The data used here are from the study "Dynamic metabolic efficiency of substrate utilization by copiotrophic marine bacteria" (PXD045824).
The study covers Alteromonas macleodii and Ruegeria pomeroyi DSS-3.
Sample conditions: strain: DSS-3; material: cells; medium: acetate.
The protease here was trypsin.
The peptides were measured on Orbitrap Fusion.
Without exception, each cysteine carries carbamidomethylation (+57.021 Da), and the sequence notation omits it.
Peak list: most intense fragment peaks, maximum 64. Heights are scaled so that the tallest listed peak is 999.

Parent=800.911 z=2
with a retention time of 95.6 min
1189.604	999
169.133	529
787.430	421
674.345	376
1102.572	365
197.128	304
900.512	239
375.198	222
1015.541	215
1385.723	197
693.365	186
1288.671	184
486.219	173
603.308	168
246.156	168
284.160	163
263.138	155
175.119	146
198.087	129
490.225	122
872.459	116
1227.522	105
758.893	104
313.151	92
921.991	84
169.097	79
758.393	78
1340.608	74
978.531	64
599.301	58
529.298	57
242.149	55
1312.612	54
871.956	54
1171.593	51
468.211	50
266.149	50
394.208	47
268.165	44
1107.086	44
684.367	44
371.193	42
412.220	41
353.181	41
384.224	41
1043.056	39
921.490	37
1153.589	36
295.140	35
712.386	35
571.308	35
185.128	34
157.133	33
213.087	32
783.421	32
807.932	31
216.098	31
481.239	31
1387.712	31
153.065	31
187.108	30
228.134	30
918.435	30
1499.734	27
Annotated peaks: 157.133 -> internal-LA-CO | 169.097 -> internal-AP | 169.133 -> internal-PV-CO | 175.119 -> y1+ | 185.128 -> internal-LA | 187.108 -> internal-VS | 197.128 -> internal-PV | 198.087 -> b3-H2O+ | 216.098 -> b3+ | 246.156 -> y2+ | 266.149 -> internal-PVS-H2O | 268.165 -> internal-APV | 284.160 -> internal-PVS | 295.140 -> b4-H2O+ | 313.151 -> b4+ | 371.193 -> internal-PVSS | 375.198 -> y3+ | 384.224 -> a5+ | 394.208 -> b5-H2O+ | 412.220 -> b5+ | 481.239 -> b6-H2O+ | 486.219 -> internal-PVSSD | 490.225 -> y4+ | 599.301 -> internal-PVSSDI | 603.308 -> y5+ | 674.345 -> y6+ | 684.367 -> y13-H2O++ | 693.365 -> y13++ | 787.430 -> y7+ | 900.512 -> y8+ | 1015.541 -> y9+ | 1102.572 -> y10+ | 1171.593 -> y11-H2O+ | 1189.604 -> y11+ | 1288.671 -> y12+ | 1385.723 -> y13+
Putative peptide: GSAPVSSDILALDEAR - high
Modifications: none; Monoisotopic mass: 1599.8104 Da; Intensity explained: 80%; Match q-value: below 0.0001; Protein: Serine--tRNA ligase (serS, Q5LR07); Protein positions: 22-37; Protein's organism: Ruegeria pomeroyi; Observed mass: 1599.807 Da; Residues the ladder does not order: G1-A3